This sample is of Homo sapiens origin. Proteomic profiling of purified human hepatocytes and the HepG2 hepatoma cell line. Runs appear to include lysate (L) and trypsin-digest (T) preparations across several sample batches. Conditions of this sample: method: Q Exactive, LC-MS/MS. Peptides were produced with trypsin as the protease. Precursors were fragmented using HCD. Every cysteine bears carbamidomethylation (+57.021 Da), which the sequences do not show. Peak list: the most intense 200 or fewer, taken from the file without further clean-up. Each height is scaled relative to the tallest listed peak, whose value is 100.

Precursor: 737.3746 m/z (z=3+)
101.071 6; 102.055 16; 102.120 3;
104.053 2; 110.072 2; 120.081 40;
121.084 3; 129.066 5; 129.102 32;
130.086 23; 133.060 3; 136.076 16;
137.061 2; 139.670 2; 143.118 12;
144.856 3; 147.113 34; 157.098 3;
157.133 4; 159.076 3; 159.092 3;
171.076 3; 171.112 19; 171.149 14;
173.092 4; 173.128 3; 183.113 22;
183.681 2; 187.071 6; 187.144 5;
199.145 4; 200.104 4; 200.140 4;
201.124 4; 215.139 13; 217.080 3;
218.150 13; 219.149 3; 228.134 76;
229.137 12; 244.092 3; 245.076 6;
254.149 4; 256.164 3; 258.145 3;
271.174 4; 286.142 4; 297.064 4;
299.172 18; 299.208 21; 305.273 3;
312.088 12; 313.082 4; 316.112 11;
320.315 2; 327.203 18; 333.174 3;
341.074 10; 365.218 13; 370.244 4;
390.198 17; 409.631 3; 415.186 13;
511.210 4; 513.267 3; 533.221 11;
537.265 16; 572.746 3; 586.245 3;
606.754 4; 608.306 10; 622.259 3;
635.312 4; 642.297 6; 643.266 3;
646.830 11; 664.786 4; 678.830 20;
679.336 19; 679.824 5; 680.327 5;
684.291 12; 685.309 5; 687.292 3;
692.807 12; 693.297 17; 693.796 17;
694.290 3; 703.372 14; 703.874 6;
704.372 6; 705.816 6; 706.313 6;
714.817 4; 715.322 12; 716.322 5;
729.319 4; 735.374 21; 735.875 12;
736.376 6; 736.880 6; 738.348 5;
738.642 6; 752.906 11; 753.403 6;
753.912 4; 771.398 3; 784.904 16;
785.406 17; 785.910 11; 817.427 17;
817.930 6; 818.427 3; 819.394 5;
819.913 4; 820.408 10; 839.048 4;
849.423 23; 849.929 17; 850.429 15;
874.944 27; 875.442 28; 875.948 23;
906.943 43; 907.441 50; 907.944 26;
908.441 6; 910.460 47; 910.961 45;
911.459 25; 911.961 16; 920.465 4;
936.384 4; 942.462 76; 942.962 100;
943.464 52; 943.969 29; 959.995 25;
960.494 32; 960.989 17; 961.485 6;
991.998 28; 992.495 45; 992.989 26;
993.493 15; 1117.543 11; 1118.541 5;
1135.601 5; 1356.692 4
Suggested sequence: AGVVADEVISSM(ox)RTVAAFGGEK
Estimated probability: 99%
Mods: oxidation on M12
Formula: C94H156N26O33S
Error: -1.3 ppm
Bond coverage: 14 of 21
From protein: Bile salt export pump (ABCB11, O95342)
Position in protein: 277-298
Organism: Homo sapiens
Neutral mass: 2209.102 Da
Order not fixed by the main ion series: A1-G2, S11-A16, G20-E21
Ions assigned: 942.96 y18++ isotope, 942.46 y18++, 228.13 b3, 943.46 y18++ 2nd isotope, 907.44 y17++ isotope, 910.46 y18-CH4SO++, 910.96 y18-CH4SO++ isotope, 992.50 y19++ isotope, 906.94 y17++, 120.08 imm F, 147.11 y1, 960.49 y19-CH4SO++ isotope, 129.10 y1-H2O, 943.97 y18++ 3rd isotope, 875.44 y17-CH4SO++ isotope, 992.00 y19++, 874.94 y17-CH4SO++, 907.94 y17++ 2nd isotope, 992.99 y19++ 2nd isotope, 960.00 y19-CH4SO++, 911.46 y18-CH4SO++ 2nd isotope, 130.09 y1-NH3, 875.95 y17-CH4SO++ 2nd isotope, 849.42 y16++, 735.37 y14++, 299.21 a4, 678.83 y13++, 679.34 y13++ isotope, 327.20 b4, 817.43 y16-CH4SO++, 785.41 y15++ isotope, 390.20 y4, 960.99 y19-CH4SO++ 2nd isotope, 849.93 y16++ isotope, 537.27 y5, 784.90 y15++, 102.06 imm E, 911.96 y18-CH4SO++ 3rd isotope, 850.43 y16++ 2nd isotope, 993.49 y19++ 3rd isotope, 703.37 y14-CH4SO++, 229.14 b3 isotope, 735.88 y14++ isotope, 752.91 y15-CH4SO++, 316.11 internal ADE, 646.83 y13-CH4SO++, 785.91 y15++ 2nd isotope, 608.31 y6, 736.88 y14++ 3rd isotope, 703.87 y14-CH4SO++ isotope, 704.37 y14-CH4SO++ 2nd isotope, 817.93 y16-CH4SO++ isotope, 961.49 y19-CH4SO++ 3rd isotope, 753.40 y15-CH4SO++ isotope, 908.44 y17++ 3rd isotope, 736.38 y14++ 2nd isotope, 101.07 a2, 129.07 b2, 200.14 a3, 635.31 y12++, 818.43 y16-CH4SO++ 2nd isotope, 244.09 internal GGE, 256.16 internal GVV, 121.08 imm F isotope, 513.27 b6, 333.17 y3, 258.15 y2-H2O, 104.05 imm M